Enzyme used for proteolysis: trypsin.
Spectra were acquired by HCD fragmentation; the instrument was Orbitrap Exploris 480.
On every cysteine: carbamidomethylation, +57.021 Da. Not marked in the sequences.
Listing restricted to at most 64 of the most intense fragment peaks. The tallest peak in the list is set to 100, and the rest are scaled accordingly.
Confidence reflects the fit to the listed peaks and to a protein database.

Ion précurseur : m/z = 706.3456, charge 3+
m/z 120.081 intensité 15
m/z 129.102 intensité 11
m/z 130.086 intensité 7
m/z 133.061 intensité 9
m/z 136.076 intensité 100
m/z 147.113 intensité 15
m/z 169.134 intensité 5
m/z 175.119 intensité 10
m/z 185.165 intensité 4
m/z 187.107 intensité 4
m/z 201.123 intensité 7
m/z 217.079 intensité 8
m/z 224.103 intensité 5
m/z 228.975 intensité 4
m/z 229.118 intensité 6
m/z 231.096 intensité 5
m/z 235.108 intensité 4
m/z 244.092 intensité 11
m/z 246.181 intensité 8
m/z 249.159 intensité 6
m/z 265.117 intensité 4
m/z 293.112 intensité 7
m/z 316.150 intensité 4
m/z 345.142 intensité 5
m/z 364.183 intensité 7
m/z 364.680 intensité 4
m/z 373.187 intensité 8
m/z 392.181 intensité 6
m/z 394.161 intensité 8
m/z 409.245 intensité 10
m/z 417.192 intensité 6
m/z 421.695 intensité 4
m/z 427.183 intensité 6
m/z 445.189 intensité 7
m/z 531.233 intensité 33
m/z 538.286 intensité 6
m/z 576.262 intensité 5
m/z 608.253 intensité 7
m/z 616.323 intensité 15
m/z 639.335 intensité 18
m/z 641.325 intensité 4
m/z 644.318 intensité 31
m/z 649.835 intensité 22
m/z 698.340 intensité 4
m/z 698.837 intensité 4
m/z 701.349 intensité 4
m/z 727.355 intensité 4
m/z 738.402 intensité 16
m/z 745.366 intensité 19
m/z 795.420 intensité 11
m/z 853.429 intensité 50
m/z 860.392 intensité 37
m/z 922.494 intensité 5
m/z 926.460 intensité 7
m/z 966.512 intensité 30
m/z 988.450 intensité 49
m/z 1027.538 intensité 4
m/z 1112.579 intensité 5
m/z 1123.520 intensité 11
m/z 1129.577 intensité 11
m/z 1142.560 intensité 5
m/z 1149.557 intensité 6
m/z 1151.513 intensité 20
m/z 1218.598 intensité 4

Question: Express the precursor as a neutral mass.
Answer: From (m/z − 1.00728) × 3 we get 2116.015 Da.

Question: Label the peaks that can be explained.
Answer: 147.113: y1; 246.181: y2; 409.245: y3; 538.286: y4; 639.335: y5; 738.402: y6; 853.429: y7; 966.512: y8; 1129.577: y9; 417.192: b3; 531.233: b4; 644.318: b5; 745.366: b6; 373.187: b6^2; 860.392: b7; 988.450: b8; 1151.513: b9; 576.262: b9^2; 129.102: y1-18; 130.086: y1-17; 727.355: b6-18; 364.183: b6-18^2; 421.695: b7-18^2; 616.323: a5; 1123.520: a9; 201.123: internal VT; 229.118: internal ID; 231.096: internal TE; 244.092: internal EN; 265.117: internal EY-28; 293.112: internal EY; 316.150: internal DVT; 345.142: internal TDQ; 392.181: internal YID; 394.161: internal TEY; 445.189: internal DVTE; 136.076: imm(Y)

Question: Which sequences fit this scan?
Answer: RMENITDQYIDVTEYVK (confidence 99%)

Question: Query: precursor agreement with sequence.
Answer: Taking 706.3455 as the calculated m/z, the error equals +0.1 ppm.

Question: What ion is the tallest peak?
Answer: It is imm(Y) at m/z 136.076: the immonium ion of tyrosine.

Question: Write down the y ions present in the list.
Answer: y1, y2, y3, y4, y5, y6, y7, y8 and y9.

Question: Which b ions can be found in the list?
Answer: b3, b4, b5, b6, b7, b8 and b9.